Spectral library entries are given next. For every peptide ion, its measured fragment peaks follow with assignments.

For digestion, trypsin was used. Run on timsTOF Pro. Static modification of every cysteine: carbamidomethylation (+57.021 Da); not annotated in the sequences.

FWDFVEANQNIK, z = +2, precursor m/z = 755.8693
1178.578 / 30
1177.595 / 95 "y10"
1161.558 / 15
1127.662 / 16
1063.567 / 25
1062.574 / 7 "y9"
1047.521 / 27
1030.524 / 7
916.477 / 10
915.485 / 42 "y8"
899.433 / 22
898.463 / 18 "y8-NH3"
854.407 / 21
817.417 / 62
816.425 / 70 "y7"
800.407 / 19
799.412 / 11
784.339 / 9
782.343 / 13
752.363 / 24
748.358 / 24
747.779 / 31
718.324 / 9
700.431 / 18
687.380 / 18 "y6"
677.321 / 9 "b5-H2O"
676.290 / 100
674.349 / 18
670.310 / 24
654.322 / 9
653.310 / 13
617.341 / 20
615.797 / 13
611.292 / 19
600.315 / 9
596.266 / 39
578.218 / 13
568.254 / 28
558.232 / 14
550.313 / 18
546.734 / 8
485.274 / 36 "y4-NH3"
485.215 / 28
455.197 / 9
449.179 / 90 "b3"
448.228 / 18
428.186 / 21 "internal ANQN"
423.200 / 17
413.149 / 22
408.206 / 10
388.202 / 24
374.236 / 24 "y3"
362.168 / 7 "internal DFV"
334.154 / 22 "b2"
332.123 / 13
327.139 / 9
306.161 / 14 "a2"
260.191 / 33
Chance of being right: 99%

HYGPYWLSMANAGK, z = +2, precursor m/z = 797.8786
1594.740 / 100 "prec"
1544.578 / 6
1459.678 / 14
1403.740 / 7
1294.631 / 18 "y12"
1277.589 / 10 "y12-NH3"
1209.538 / 8
1140.630 / 5
1093.468 / 6
1090.510 / 4
1073.485 / 9
1069.496 / 5
1067.463 / 8
988.440 / 4
986.446 / 8 "b8-H2O"
951.961 / 9
947.504 / 8
945.561 / 5
917.432 / 7 "b7"
907.481 / 5
906.416 / 6
902.393 / 4
858.410 / 5
814.355 / 8
804.346 / 14 "b6"
801.393 / 5
791.410 / 22 "y8"
790.866 / 9
781.368 / 6
760.349 / 4
735.202 / 7
729.346 / 9 "y13++"
723.354 / 5
712.309 / 7
711.341 / 5
705.811 / 8
679.329 / 31
678.323 / 8 "y7"
652.820 / 12
648.314 / 9
645.291 / 8
636.295 / 5
634.316 / 6
623.263 / 4
591.116 / 6
590.288 / 9
571.230 / 9
546.209 / 7
463.230 / 6 "internal YWL"
456.022 / 7
450.232 / 7
389.214 / 10 "y4"
358.149 / 15 "b3"
349.159 / 10
333.957 / 7
319.145 / 5
317.872 / 6
302.130 / 10
301.126 / 8 "b2"
284.097 / 7
275.170 / 15 "y3"
273.132 / 27 "a2"
272.176 / 6
204.132 / 5 "y2"
Chance of being right: 99%

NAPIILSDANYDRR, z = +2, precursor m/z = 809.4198
2427.847 / 1
1617.903 / 1
1617.834 / 100 "prec"
1599.814 / 8
1503.782 / 2 "y13"
1432.749 / 11 "y12"
1415.723 / 2 "y12-NH3"
1109.531 / 2 "y9"
996.454 / 2 "y8"
909.409 / 2 "y7"
824.452 / 2 "b8"
794.390 / 11 "y6"
776.367 / 2 "y6-H2O"
709.413 / 1 "b7"
639.377 / 2
622.389 / 2 "b6"
509.309 / 2 "b5"
331.218 / 2 "y2"
Chance of being right: 99%